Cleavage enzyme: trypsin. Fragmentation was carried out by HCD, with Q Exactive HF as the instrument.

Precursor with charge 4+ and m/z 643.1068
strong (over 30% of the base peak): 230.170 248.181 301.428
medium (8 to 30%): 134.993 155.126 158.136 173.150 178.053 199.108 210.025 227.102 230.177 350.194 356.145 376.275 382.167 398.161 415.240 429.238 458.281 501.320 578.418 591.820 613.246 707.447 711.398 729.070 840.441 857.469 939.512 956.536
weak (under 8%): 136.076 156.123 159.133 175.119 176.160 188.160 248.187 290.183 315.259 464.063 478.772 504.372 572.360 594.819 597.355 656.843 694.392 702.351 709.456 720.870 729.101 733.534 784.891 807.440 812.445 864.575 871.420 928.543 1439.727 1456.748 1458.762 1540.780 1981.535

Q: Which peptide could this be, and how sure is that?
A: [+229.1629]-IDRNEVPEEQEHMK[+229.1629]K[+229.1629]
Confidence in the match: 0.99

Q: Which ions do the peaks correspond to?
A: intact tag (230.17), a(1)+ (315.26), internal PEE (356.15), y(1)+ (376.28), b(5)++ (429.24), b(2)+ (458.28), b(6)++ (478.77), y(4)++ (501.32), b(8)++ (591.82), b(3)-NH3+ (597.36), internal PEEQE (613.25), y(7)++ (694.39), b(4)-NH3+ (711.40), y(2)+ (733.53), b(11)++ (784.89), y(9)++ (807.44), b(5)-NH3+ (840.44), b(5)+ (857.47), y(3)+ (864.58), a(6)+ (928.54), b(6)-NH3+ (939.51), b(6)+ (956.54), b(10)+ (1439.73)

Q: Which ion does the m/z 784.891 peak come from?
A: m/z 784.891 is assigned as b(11)++, that is, the first 11 residues (IDRNEVPEEQE), charge 2+.